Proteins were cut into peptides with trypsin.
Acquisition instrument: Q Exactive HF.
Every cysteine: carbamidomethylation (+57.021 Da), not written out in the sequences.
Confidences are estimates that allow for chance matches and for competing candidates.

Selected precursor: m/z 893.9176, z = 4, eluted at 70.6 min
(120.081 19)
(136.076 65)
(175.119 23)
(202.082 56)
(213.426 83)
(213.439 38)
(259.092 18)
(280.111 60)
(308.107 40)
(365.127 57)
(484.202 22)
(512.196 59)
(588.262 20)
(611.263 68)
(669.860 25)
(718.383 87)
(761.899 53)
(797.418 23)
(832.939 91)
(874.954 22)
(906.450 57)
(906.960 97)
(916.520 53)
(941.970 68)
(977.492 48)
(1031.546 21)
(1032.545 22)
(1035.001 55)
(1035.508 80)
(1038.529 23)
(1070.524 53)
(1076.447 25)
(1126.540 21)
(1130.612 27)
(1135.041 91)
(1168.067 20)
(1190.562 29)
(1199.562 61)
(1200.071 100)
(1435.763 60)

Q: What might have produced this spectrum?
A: CFGFVTYSNVEEADAAM(ox)AASPHAVDGNTVELKR
Confidence: near certain

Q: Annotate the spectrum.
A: 1200.071 y23++ iso1 | 906.960 y17++ iso1 | 832.939 y16++ | 1135.041 y22++ | 718.383 y13++ | 1035.508 y20++ iso1 | 611.263 b5 | 941.970 y18++ | 136.076 immonium Y | 1199.562 y23++ | 280.111 a2 | 1435.763 y13 | 512.196 b4 | 365.127 b3 | 906.450 y17++ | 202.082 int SN | 1035.001 y20++ | 916.520 y8 | 761.899 y14++ | 1070.524 y21++ | 977.492 y19++ | 308.107 b2 | 1190.562 y23-H2O++ | 1130.612 y10 | 1076.447 b9 | 669.860 y12++ | 175.119 y1 | 1038.529 y21-CH4SO++ | 797.418 y15++ | 484.202 a4 | 1032.545 y9 iso1 | 1126.540 y22-NH3++ | 1031.546 y9 | 120.081 immonium F | 259.092 int EE

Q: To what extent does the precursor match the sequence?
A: The calculated m/z equals 893.9160; accordingly, the error equals +1.8 ppm.

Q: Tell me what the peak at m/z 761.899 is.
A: Assignment for m/z 761.899: y14++, i.e. the last 14 residues (SPHAVDGNTVELKR), charge 2+.

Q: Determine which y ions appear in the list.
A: y1, y8, y9, y10, y12, y13, y14, y15, y16, y17, y18, y19, y20, y21, y22 and y23.